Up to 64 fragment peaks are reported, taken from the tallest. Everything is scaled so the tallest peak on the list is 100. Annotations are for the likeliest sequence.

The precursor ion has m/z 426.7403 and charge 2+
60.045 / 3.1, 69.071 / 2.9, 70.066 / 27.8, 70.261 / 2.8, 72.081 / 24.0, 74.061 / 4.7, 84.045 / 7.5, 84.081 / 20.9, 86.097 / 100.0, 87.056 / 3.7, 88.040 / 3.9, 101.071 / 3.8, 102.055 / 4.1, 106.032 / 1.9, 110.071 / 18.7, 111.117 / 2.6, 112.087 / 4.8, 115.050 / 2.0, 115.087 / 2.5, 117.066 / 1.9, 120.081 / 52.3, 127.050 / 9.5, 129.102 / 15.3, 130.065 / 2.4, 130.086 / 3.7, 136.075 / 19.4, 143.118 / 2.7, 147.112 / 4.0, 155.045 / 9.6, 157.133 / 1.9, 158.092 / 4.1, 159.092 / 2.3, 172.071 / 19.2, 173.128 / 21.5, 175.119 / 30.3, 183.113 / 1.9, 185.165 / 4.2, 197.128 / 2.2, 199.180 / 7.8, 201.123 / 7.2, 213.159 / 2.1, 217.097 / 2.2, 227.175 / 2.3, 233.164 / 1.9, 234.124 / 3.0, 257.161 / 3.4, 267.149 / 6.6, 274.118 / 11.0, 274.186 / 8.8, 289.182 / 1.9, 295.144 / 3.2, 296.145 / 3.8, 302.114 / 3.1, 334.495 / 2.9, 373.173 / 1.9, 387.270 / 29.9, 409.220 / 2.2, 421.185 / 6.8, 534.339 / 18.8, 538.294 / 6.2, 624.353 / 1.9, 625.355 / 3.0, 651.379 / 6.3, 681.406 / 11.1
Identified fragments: y1 at 175.119; y2 at 274.186; y3 at 387.270; y4 at 534.339; y5 at 681.406; b2 at 172.071; y1-17 at 158.092; y2-17 at 257.161; b2-17 at 155.045; b3-17 at 302.114; internal LV-28 at 185.165; internal LV at 213.159; internal FF-28 at 267.149; internal FF at 295.144; Imm-V at 72.081; Imm-L/I at 86.097; Imm-N at 87.056; Imm-R-17 at 112.087; Imm-F at 120.081
Candidate: GNFFLVR (0.99)
Mods: none
Monoisotopic mass: 851.4654 Da
Precursor error: +0.8 ppm
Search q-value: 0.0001
Measured neutral mass: 851.466 Da

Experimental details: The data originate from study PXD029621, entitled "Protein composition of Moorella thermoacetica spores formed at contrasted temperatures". The specimen is from Moorella thermoacetica ATCC 39073. Sample conditions: strain: ATCC 39073; material: spores; treatment: sporulation at 55 °C; medium: meat liver agar; extract: total spore protein extract. enzyme=trypsin. Fragmentation: HCD; instrument: Exactive Plus.